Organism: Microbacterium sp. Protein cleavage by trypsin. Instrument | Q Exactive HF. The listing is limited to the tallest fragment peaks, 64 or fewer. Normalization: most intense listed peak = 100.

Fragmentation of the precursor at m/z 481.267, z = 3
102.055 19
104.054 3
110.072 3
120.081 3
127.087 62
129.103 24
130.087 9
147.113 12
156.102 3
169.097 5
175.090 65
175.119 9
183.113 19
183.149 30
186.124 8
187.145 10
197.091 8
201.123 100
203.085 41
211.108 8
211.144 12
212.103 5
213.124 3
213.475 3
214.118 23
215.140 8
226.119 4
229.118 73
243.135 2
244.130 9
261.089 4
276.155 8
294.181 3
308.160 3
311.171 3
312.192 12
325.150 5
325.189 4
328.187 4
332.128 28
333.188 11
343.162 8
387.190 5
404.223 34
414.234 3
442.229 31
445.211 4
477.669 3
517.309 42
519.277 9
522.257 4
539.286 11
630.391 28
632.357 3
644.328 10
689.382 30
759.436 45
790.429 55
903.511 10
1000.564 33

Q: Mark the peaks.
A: 147.113 [y1+ +K]; 276.155 [y2+ +E]; 519.277 [y4+ +DK]; 632.357 [y5+ +I]; 689.382 [y6+ +G]; 790.429 [y7+ +T]; 903.511 [y8+ +L]; 1000.564 [y9+ +P]; 229.118 [b2+ +VE]; 328.187 [b3+ +V]; 442.229 [b4+ +N]; 539.286 [b5+ +P]; 129.103 [y1-H2O+]; 130.087 [y1-NH3+]; 211.108 [b2-H2O+]; 522.257 [b5-NH3+]; 201.123 [a2+]; 414.234 [a4+]; 294.181 [internal PLT-H2O]; 311.171 [internal VNP]; 312.192 [internal PLT]; 325.150 [internal EVN-H2O]; 325.189 [internal NPL]; 343.162 [internal EVN]; 102.055 [imm(E)]

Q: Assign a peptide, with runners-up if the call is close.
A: VEVNPLTGIDKEK
Confidence: confident

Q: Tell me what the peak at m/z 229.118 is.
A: m/z 229.118 is identified as b2+, representing the first 2 residues (VE), charge 1+.

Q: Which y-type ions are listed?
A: y1, y2, y4, y5, y6, y7, y8 and y9.

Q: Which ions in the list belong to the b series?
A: b2, b3, b4 and b5.